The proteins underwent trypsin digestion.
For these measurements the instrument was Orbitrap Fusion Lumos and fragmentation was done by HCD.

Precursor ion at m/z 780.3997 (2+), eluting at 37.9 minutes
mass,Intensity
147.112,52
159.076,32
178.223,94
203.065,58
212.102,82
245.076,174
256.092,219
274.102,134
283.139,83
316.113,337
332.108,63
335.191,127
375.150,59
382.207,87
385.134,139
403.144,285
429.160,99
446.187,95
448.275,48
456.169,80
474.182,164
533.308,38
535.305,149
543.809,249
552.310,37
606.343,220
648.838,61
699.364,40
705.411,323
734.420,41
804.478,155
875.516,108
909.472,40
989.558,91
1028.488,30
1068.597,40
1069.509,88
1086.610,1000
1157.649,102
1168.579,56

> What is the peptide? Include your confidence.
{"ASDEAPNAVVASITSK": "very strong, 99%"}

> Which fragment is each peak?
147.112 y1
159.076 b2
203.065 internal SD
212.102 internal PN
245.076 internal DE
256.092 b3-H2O
274.102 b3
283.139 internal APN
316.113 internal DEA
332.108 internal SDE
335.191 y3
375.150 a4
382.207 internal PNAV
385.134 b4-H2O
403.144 b4
446.187 a5
448.275 y4
456.169 b5-H2O
474.182 b5
535.305 y5
543.809 y11++
552.310 internal PNAVVA
606.343 y6
705.411 y7
804.478 y8
875.516 y9
989.558 y10
1068.597 y11-H2O
1086.610 y11
1157.649 y12